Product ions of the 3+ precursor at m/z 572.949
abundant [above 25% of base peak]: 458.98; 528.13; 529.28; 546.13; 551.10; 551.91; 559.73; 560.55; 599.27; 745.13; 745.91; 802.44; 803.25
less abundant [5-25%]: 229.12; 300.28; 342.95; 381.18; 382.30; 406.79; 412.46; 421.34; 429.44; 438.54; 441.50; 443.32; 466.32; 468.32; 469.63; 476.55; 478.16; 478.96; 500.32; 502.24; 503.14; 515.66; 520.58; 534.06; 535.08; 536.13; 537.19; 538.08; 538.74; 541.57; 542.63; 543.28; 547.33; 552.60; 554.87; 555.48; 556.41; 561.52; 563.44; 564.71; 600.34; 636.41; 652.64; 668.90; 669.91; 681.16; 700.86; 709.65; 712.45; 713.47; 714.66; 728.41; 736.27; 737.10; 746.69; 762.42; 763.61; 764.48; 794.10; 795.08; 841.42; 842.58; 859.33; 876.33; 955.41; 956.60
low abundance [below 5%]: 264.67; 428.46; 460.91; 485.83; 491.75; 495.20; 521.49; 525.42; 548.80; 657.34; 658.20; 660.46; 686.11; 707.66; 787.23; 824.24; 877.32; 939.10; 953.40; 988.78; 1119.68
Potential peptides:
* IDAKNGLENYAFSM[+15.9949]K: 99%
Chemical formula: C75H117N19O25S | Monoisotopic mass: 1715.8189 Da | Backbone bonds with an ion: 8 of 14 | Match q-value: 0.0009 | Precursor neutral mass: 1715.825 Da | Order not fixed by the main ion series: K4-L7, Y10-A11, S13-K15
Peak assignments: 599.27: y5 or b6, 745.13: y13++, 528.13: y4, 559.73: y9++ or b10++, 802.44: y14++, 529.28: y4 13C, 381.18: y3, 762.42: y6, 876.33: y7, 841.42: b8, 421.34: b8++, 438.54: y7++, 709.65: y12++, 478.16: b9++, 859.33: y7-NH3, 229.12: b2, 763.61: y6 13C, 955.41: b9, 300.28: b6++ or y5++, 503.14: y8++, 668.90: b12++, 382.30: y3 13C, 842.58: b8 13C, 877.32: y7 13C

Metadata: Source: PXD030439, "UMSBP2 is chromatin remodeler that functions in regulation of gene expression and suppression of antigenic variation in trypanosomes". Taxonomy: Trypanosoma brucei. Sample details: material: cell lysate; treatment: affinity pull-down with TbUMSBP2 bait; extract: high-salt eluate, SDS-PAGE gel band, tryptic digest. Digestion of the proteins employed trypsin. Acquired on LTQ Orbitrap with CID. Expect fragment mass errors of up to 0.5 m/z.